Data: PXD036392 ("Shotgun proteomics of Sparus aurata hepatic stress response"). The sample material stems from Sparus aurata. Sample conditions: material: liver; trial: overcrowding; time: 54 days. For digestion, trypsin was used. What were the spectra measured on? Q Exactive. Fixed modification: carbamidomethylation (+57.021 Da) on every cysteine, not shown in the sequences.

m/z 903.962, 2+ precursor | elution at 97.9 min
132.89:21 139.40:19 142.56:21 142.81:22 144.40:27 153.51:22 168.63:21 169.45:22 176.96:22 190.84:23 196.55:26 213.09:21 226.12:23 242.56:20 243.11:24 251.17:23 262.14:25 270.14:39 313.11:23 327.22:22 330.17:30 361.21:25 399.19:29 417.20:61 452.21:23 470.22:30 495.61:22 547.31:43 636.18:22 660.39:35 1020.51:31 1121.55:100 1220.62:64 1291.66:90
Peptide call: VSTEVAVTNMDLSVVDK
ID confidence: very strong, 99%
Alternatives: none
Formula: C76H131N19O29S
Calculated mass: 1805.9081 Da
Matched intensity: 53%
Bonds covered: 9 of 16
Source protein: Dolichyl-diphosphooligosaccharide--protein glycosyltransferase subunit 2 (RPN2, A0A671Z421)
Residues: 369-385
Organism: Sparus aurata
Order not fixed by the main ion series: V1-E4, N9-D11, S13-V14, D16-K17
What each peak is: 262.14 [y2+], 361.21 [y3+], 547.31 [y5+], 660.39 [y6+], 1020.51 [y9+], 1121.55 [y10+], 1220.62 [y11+], 1291.66 [y12+], 417.20 [b4+], 270.14 [b3-H2O+], 399.19 [b4-H2O+], 330.17 [int. TEV]